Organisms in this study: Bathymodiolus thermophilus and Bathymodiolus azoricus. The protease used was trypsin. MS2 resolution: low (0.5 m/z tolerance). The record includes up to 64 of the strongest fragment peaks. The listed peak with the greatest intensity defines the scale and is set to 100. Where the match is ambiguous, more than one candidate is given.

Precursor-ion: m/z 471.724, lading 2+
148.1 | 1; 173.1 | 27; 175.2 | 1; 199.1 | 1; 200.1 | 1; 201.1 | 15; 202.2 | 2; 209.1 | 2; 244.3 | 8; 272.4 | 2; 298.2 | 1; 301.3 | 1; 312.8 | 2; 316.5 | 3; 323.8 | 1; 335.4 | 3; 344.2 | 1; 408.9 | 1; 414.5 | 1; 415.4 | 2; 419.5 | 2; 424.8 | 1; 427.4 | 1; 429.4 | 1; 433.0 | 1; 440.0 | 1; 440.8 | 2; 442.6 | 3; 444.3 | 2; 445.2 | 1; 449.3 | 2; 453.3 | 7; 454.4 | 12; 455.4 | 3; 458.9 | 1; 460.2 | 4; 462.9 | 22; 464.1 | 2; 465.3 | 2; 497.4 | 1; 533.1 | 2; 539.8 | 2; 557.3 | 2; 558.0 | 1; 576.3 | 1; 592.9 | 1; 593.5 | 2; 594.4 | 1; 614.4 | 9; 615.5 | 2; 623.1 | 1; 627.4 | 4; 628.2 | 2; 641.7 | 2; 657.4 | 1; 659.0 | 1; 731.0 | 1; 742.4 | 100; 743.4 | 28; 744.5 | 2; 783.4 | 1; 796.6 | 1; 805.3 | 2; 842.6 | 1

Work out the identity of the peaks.
mz,ion
335.4,y3 +STK
627.4,y5 +YE
742.4,y6 +D
201.1,b2 +TV
173.1,a2
462.9,p-H2O(2+)
628.2,y5 iso1
743.4,y6 iso1

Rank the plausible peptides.
1. TVDYESTK	good, 90%